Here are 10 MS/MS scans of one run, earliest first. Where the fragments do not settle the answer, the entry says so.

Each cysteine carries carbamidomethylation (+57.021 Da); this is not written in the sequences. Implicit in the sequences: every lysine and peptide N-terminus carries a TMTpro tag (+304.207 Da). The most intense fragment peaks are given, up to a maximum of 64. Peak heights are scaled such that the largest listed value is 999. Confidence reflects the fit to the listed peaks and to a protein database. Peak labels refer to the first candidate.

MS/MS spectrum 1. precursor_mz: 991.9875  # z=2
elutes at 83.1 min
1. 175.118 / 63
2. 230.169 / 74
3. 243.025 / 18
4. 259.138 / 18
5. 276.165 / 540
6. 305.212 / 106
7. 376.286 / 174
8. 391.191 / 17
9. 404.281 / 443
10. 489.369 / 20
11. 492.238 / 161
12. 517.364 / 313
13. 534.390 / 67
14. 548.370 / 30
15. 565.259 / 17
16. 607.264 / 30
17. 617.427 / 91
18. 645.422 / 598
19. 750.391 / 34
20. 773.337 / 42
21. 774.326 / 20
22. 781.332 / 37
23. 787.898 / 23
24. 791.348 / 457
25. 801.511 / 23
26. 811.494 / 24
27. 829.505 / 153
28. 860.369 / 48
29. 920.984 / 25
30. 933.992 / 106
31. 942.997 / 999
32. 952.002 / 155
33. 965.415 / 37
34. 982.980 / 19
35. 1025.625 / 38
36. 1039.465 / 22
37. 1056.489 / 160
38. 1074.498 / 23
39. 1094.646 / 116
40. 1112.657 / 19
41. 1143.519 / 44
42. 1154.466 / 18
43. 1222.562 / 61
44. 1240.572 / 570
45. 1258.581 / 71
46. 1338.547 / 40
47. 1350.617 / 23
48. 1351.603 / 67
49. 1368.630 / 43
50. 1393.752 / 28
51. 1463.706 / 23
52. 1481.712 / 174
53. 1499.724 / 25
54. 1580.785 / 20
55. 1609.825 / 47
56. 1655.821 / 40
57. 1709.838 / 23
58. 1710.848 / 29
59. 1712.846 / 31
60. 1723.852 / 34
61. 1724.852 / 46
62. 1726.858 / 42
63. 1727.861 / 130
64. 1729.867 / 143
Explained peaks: 175.118 y1+, 259.138 y2-NH3+, 276.165 y2+, 305.212 intact tag, 376.286 a1+, 391.191 y3+, 404.281 b1+, 489.369 a2+, 492.238 y4+, 517.364 b2+, 607.264 y5+, 617.427 a3+, 645.422 b3+, 773.337 y7-H2O+, 774.326 y7-NH3+, 791.348 y7+, 801.511 a5+, 811.494 b5-H2O+, 829.505 b5+, 860.369 y8-H3PO4+, 942.997 parent-H3PO4++, 982.980 parent-H2O++, 1025.625 b7+, 1056.489 y10-H3PO4+, 1094.646 b8-H3PO4+, 1143.519 y11-H3PO4+, 1154.466 y10+, 1240.572 y12-H3PO4+, 1338.547 y12+, 1368.630 y13-H3PO4+, 1393.752 b11-H3PO4+, 1481.712 y14-H3PO4+, 1609.825 b13-H3PO4+
Suggested sequence: VLQPSPVS(+79.97)PSDTDTR, 0.98
PTMs: phosphorylation on S8; Chemical formula: C75[13C]7H137N20[15N]2O32P; Bond coverage: 11 of 14; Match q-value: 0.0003

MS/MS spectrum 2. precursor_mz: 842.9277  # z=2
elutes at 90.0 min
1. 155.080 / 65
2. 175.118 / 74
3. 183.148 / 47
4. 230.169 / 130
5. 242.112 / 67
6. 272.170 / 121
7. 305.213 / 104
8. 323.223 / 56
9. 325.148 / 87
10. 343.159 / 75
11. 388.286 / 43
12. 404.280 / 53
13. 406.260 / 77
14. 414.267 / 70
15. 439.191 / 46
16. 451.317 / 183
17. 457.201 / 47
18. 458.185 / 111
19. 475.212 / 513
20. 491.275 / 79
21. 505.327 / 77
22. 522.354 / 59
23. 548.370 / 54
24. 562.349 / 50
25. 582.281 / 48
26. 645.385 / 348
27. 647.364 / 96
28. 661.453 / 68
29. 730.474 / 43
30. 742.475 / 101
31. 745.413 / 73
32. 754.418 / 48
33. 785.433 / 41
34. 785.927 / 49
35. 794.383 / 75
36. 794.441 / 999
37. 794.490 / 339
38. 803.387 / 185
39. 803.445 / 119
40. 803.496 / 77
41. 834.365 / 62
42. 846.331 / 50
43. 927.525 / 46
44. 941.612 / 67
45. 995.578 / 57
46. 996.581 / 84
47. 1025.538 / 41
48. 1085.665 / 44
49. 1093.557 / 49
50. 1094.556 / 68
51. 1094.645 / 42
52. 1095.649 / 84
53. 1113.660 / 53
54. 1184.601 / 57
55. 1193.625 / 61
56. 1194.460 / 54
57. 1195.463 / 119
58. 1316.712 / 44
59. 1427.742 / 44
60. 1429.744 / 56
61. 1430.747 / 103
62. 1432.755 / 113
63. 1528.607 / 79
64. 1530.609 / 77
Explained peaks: 242.112 PGS internal, 305.213 intact tag, 343.159 PGST internal, 406.260 b1+, 457.201 y5-H2O+, 458.185 y5-NH3+, 475.212 y5+, 505.327 b2+, 562.349 b3+, 645.385 b4-H3PO4+, 1025.538 y11-H3PO4+, 1093.557 b8-H2O+
Suggested sequence: TVGT(+79.97)PIASVPGSTN, 0.50; alternatively TVGTPIAS(+79.97)VPGSTN, 0.10
Localization is not certain.

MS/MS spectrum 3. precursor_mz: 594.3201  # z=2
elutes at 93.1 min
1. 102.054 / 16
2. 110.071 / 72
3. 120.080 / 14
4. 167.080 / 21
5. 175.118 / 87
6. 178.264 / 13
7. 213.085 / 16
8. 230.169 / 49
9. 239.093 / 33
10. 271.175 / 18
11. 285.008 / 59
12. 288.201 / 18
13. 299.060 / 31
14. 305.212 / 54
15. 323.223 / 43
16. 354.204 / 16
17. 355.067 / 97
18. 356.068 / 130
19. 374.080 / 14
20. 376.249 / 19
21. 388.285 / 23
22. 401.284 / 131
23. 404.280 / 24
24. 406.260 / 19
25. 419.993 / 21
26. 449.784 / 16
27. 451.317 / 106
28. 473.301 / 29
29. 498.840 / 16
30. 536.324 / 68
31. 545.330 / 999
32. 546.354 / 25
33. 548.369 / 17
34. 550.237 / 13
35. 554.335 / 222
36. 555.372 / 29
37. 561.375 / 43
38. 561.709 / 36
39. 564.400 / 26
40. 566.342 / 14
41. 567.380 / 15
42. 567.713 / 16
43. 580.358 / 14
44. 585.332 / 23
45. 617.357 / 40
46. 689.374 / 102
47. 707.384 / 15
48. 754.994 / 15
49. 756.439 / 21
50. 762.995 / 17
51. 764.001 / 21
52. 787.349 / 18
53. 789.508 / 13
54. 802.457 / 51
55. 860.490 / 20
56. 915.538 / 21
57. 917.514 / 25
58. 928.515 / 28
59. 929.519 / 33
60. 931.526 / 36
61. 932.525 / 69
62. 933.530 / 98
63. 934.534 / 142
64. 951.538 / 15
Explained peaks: 175.118 y1+, 271.175 y2-NH3+, 288.201 y2+, 305.212 intact tag, 401.284 y3+, 404.280 b1+, 473.301 b2-H3PO4+, 545.330 parent-H3PO4++, 617.357 y5+, 689.374 b4-H3PO4+, 787.349 b4+, 802.457 b5-H3PO4+, 915.538 b6-H3PO4+
Suggested sequence: VS(+79.97)TDLLR, 0.98
PTMs: phosphorylation on S2; Chemical formula: C42[13C]7H88N11[15N]2O18P; Bond coverage: 5 of 6; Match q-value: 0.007

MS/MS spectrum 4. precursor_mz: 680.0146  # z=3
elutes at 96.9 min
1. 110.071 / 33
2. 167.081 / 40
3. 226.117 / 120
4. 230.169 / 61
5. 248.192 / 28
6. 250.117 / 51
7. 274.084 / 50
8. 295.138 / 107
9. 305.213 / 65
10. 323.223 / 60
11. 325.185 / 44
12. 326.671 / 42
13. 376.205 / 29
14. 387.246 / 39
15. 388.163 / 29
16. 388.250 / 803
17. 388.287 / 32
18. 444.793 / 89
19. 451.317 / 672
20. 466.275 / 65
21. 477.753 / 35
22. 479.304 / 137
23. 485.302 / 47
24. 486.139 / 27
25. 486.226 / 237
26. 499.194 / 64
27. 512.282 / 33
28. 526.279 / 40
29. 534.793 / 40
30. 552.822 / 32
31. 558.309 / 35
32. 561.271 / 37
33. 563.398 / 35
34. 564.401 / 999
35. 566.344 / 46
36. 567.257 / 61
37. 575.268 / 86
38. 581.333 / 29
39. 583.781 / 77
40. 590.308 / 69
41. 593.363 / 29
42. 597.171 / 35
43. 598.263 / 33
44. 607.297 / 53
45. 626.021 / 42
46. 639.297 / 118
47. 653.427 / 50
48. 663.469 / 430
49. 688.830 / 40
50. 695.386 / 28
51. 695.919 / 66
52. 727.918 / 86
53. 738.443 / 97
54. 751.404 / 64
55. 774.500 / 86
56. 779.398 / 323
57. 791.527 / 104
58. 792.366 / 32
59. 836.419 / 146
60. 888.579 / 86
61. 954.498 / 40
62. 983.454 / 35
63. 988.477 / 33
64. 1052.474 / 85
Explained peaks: 226.117 PQ internal, 305.213 intact tag, 325.185 PQV internal, 444.793 y5++, 451.317 y1+, 479.304 y6-H3PO4++, 485.302 b2-H3PO4+, 486.226 b1+, 552.822 y7-H3PO4++, 564.401 y2+, 581.333 y8-H3PO4++, 663.469 y3+, 727.918 y11-H3PO4++, 738.443 b5-H3PO4+, 751.404 a4+, 774.500 y4-NH3+, 779.398 b4+, 791.527 y4+, 836.419 b5+, 888.579 y5+, 983.454 b6+, 1052.474 b7-H3PO4+
Suggested sequence: T(+79.97)PPVGM(+15.99)S(+79.97)PQVLK, 0.99
PTMs: phosphorylation on T1, oxidation on M6 and phosphorylation on S7; Chemical formula: C72[13C]14H148N16[15N]4O29P2S; Bond coverage: 9 of 11; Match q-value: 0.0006

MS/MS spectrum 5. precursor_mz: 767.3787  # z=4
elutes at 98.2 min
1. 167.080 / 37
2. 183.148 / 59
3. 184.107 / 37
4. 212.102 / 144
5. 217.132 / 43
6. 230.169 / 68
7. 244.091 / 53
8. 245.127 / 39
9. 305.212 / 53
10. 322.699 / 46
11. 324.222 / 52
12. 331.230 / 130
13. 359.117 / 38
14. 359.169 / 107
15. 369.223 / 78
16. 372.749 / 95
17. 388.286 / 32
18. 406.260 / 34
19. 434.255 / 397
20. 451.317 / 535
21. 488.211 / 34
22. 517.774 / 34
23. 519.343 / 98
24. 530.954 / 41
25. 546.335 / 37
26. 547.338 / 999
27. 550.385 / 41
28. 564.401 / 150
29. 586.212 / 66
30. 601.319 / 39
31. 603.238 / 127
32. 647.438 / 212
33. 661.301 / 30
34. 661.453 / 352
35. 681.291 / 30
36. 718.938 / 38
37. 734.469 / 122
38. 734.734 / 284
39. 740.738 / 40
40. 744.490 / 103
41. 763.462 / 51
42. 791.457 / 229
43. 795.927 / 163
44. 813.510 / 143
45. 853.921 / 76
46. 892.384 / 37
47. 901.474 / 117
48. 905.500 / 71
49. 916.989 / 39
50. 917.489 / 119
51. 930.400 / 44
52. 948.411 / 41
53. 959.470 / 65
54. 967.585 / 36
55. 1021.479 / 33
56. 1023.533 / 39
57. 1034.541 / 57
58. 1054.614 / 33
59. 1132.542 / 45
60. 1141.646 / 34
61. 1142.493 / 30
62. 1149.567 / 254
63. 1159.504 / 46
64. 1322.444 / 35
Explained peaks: 184.107 PN-CO internal, 212.102 PN internal, 217.132 PF-CO internal, 244.091 NE internal, 245.127 PF internal, 305.212 intact tag, 331.230 y3++, 359.117 NED internal, 359.169 PFN internal, 372.749 y4-H3PO4++, 406.260 a1+, 434.255 b1+, 451.317 y1+, 488.211 PFNE internal, 519.343 a2+, 547.338 b2+, 564.401 y2+, 603.238 PFNED internal, 661.301 PNPNTH internal, 661.453 y3+, 744.490 y4-H3PO4+, 763.462 a4+, 791.457 b4+, 853.921 y13++, 905.500 b5+, 959.470 y15++, 1034.541 b6+, 1132.542 b7-NH3+, 1149.567 b7+
Suggested sequence: EIPFNEDPNPNTHSSGPST(+79.97)PLK, 0.90
PTMs: phosphorylation on T19; Chemical formula: C119[13C]14H207N30[15N]4O46P; Bond coverage: 10 of 21

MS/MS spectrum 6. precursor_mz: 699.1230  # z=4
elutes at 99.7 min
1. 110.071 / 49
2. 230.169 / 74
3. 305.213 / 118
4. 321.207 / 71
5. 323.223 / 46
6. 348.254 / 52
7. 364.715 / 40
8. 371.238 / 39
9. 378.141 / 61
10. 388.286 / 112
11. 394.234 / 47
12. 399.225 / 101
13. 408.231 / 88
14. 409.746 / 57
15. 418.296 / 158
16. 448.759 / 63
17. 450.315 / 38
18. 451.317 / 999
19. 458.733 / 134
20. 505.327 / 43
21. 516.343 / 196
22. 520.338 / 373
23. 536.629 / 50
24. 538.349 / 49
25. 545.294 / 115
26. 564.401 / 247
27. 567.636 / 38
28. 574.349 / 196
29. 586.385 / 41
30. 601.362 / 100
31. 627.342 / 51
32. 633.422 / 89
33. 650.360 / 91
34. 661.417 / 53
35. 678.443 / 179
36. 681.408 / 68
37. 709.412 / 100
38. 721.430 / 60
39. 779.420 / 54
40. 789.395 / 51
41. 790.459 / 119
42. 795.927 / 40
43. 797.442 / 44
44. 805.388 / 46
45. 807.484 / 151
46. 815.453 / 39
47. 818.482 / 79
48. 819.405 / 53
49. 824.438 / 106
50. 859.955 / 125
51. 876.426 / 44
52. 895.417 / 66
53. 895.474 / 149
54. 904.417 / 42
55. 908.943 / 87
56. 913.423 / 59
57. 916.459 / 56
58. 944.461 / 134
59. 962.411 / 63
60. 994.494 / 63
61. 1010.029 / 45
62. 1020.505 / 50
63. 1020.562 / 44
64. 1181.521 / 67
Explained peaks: 110.071 immonium H, 305.213 intact tag, 451.317 y1+, 505.327 b2+, 564.401 y2+, 574.349 b3-H3PO4+, 661.417 y3-NH3+, 678.443 y3+, 790.459 y4-NH3+, 795.927 b14-H3PO4++, 807.484 y4+, 815.453 b6-H3PO4+, 859.955 b15-H3PO4++, 895.417 b6-H2O+, 895.474 b16-H3PO4++, 908.943 b15++, 913.423 b6+, 944.461 b16++, 994.494 b7-H2O+
Suggested sequence: TVS(+79.97)PGSVSPIHGQGQAVENLK, 0.98
PTMs: phosphorylation on S3; Chemical formula: C106[13C]14H200N29[15N]4O40P; Bond coverage: 8 of 20; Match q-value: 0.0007

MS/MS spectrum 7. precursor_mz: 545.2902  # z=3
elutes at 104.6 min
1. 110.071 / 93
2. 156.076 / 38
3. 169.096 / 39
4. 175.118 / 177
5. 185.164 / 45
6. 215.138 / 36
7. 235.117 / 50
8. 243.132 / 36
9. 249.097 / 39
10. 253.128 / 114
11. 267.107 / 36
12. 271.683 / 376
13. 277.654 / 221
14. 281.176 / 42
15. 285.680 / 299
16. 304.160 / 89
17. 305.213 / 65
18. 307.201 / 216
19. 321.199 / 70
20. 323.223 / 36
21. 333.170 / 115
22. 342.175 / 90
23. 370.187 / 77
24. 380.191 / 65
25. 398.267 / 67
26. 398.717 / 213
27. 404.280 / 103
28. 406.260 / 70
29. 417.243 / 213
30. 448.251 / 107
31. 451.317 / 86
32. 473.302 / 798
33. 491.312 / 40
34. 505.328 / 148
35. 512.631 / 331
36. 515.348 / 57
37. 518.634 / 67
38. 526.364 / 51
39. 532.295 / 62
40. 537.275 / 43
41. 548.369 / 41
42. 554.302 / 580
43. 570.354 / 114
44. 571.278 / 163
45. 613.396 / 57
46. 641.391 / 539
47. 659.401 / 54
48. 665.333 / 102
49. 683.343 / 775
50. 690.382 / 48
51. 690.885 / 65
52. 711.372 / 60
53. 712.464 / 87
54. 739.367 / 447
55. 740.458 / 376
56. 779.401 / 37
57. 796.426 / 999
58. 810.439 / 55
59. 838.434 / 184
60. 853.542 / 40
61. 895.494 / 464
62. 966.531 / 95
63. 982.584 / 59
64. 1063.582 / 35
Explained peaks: 110.071 immonium H, 169.096 PA internal, 175.118 y1+, 215.138 IE-CO internal, 243.132 IE internal, 249.097 EH-H2O internal, 267.107 EH internal, 277.654 y4++, 304.160 y2+, 305.213 intact tag, 333.170 y5-H2O++, 342.175 y5++, 380.191 IEH internal, 398.717 y6++, 404.280 b1+, 417.243 y3+, 448.251 y7++, 473.302 b2-H3PO4+, 512.631 parent-H3PO4+++, 532.295 y9++, 537.275 y4-NH3+, 554.302 y4+, 570.354 b3-H3PO4+, 571.278 b2+, 641.391 b4-H3PO4+, 665.333 y5-H2O+, 683.343 y5+, 711.372 a4+, 739.367 b4+, 740.458 b5-H3PO4+, 779.401 y6-NH3+, 796.426 y6+, 810.439 a5+, 838.434 b5+, 853.542 b6-H3PO4+, 895.494 y7+, 966.531 y8+, 982.584 b7-H3PO4+, 1063.582 y9+
Suggested sequence: VS(+79.97)PAVIEHLER, 0.99
PTMs: phosphorylation on S2; Chemical formula: C63[13C]7H118N17[15N]2O23P; Bond coverage: 10 of 10; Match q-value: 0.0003

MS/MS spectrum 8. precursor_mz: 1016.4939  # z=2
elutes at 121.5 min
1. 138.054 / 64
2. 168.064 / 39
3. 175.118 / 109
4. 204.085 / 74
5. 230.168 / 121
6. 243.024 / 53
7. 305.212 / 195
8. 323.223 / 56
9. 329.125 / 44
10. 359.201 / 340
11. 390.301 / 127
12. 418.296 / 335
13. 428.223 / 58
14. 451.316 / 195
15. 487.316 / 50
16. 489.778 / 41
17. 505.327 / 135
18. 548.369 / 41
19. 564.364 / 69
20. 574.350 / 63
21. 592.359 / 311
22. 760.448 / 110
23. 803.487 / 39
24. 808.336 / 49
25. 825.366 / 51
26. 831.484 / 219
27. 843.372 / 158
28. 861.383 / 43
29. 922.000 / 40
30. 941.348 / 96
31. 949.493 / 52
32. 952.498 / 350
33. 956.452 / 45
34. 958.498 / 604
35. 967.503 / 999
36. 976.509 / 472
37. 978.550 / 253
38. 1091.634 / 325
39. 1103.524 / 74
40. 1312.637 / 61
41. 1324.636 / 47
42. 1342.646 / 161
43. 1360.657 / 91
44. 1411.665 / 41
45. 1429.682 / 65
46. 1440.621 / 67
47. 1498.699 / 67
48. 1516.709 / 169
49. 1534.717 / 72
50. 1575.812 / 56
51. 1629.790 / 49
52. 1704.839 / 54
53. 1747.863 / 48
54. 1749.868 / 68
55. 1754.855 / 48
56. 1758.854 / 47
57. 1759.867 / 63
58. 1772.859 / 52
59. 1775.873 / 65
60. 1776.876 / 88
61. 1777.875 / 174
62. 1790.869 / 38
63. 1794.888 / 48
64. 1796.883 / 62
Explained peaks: 175.118 y1+, 305.212 intact tag, 329.125 PAC internal, 359.201 y3+, 390.301 a1+, 418.296 b1+, 428.223 y4-H3PO4+, 487.316 b2-H2O+, 505.327 b2+, 564.364 a3+, 574.350 b3-H2O+, 592.359 b3+, 760.448 b5+, 803.487 a6+, 831.484 b6+, 843.372 y8-H3PO4+, 941.348 y8+, 956.452 y9-H3PO4+, 967.503 parent-H3PO4++, 978.550 b7+, 1091.634 b8+, 1103.524 y10-H3PO4+, 1342.646 y13-H3PO4+, 1429.682 y14-H3PO4+, 1440.621 y13+, 1516.709 y15-H3PO4+, 1575.812 b13-H3PO4+
Suggested sequence: LSSPAAFLPACSS(+79.97)PSR, 0.95
PTMs: phosphorylation on S13; Chemical formula: C79[13C]7H140N21[15N]2O29PS; Bond coverage: 9 of 15

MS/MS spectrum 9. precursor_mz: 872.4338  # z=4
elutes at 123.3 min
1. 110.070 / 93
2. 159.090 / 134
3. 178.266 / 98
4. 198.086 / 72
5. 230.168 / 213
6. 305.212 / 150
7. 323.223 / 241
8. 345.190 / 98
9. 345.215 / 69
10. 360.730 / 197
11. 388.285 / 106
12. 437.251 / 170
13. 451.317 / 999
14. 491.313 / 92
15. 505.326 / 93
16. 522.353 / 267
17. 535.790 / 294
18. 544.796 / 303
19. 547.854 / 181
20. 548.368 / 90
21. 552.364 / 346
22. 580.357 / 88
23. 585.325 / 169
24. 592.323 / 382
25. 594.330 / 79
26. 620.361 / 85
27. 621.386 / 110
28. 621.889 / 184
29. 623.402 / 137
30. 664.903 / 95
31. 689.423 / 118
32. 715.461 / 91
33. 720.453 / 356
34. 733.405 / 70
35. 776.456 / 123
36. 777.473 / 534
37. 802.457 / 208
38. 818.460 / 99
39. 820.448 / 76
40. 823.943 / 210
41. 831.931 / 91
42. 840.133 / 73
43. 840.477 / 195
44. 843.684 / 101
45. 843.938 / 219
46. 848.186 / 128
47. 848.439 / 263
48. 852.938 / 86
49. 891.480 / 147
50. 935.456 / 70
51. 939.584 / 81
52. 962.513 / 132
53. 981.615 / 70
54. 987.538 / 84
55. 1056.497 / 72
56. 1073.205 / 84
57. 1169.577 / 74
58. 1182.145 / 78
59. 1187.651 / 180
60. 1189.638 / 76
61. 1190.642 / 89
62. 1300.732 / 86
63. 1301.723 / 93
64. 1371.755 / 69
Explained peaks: 305.212 intact tag, 360.730 y4++, 451.317 y1+, 505.326 y2-NH3+, 522.353 y2+, 592.323 b3+, 623.402 y3+, 720.453 y4+, 777.473 y5+, 802.457 b5+, 987.538 b7+, 1187.651 b9+, 1300.732 b10+
Suggested sequence: SAEPLANTVLAS(+79.97)ETEEEGNAQALGPTAK, 0.60; alternatively SAEPLANTVLASET(+79.97)EEEGNAQALGPTAK, 0.30
Localization is not certain.

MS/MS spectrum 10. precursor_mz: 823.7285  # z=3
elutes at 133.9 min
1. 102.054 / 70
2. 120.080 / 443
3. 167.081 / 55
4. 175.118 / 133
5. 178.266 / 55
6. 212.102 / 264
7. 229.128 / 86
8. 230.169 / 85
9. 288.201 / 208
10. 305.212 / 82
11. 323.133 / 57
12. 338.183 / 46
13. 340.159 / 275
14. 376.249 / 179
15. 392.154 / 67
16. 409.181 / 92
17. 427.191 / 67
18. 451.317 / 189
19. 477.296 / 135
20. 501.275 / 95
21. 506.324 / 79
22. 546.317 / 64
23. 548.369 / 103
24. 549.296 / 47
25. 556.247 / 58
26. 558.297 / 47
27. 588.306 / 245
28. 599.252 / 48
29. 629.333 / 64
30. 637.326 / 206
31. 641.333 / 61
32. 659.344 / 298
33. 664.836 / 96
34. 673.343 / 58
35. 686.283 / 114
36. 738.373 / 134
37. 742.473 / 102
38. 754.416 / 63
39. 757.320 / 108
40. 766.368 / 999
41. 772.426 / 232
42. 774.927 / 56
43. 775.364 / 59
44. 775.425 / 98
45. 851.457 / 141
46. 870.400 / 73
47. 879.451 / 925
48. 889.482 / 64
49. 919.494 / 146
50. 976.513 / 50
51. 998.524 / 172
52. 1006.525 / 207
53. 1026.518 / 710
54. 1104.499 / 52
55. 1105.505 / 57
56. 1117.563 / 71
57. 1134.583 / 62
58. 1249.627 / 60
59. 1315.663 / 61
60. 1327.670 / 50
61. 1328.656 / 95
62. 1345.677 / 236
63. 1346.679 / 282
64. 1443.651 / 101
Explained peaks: 102.054 immonium E, 120.080 immonium F, 175.118 y1+, 212.102 PN internal, 288.201 y2+, 305.212 intact tag, 340.159 PNQ internal, 376.249 b1+, 427.191 y8-NH3++, 477.296 b2+, 501.275 y5-H3PO4+, 588.306 y6-H3PO4+, 599.252 y5+, 637.326 b3+, 659.344 y7-H3PO4+, 673.343 y13-H3PO4++, 686.283 y6+, 738.373 a4+, 757.320 y7+, 766.368 b4+, 772.426 y8-H3PO4+, 851.457 a5+, 870.400 y8+, 879.451 b5+, 919.494 y9-H3PO4+, 998.524 a6+, 1006.525 y10-H3PO4+, 1026.518 b6+, 1104.499 y10+, 1105.505 y10+ iso1, 1134.583 y11-H3PO4+, 1345.677 y13-H3PO4+, 1346.679 y13-H3PO4+ iso1, 1443.651 y13+
Suggested sequence: ATCELFPNQSFLASGSS(+79.97)IR, 0.75; alternatively ATCELFPNQSFLASGS(+79.97)SIR, 0.20
Localization is not certain.

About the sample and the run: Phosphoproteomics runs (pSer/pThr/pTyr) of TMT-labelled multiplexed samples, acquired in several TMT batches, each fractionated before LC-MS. Experimental condition: fraction: 6. Protease used: trypsin. Frag. method: HCD.